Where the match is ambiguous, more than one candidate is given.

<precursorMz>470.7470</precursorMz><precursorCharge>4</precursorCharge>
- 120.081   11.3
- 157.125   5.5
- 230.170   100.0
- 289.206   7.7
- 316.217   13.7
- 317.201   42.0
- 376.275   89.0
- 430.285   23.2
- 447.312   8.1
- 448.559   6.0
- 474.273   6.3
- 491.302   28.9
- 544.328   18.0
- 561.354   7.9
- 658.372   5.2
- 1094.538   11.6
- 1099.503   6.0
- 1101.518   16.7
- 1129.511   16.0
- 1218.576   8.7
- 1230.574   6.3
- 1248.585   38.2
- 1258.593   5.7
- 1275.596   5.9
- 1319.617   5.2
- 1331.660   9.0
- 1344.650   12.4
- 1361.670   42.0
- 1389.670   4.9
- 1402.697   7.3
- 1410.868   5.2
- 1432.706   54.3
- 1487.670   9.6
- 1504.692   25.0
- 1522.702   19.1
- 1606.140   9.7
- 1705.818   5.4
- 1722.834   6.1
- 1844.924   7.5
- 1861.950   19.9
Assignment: unassigned

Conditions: Sample species: Nematostella vectensis. Sample details: material: decellularized mesoglea (extracellular matrix). The protein sample was treated with trypsin for digestion. Which instrument? Q Exactive.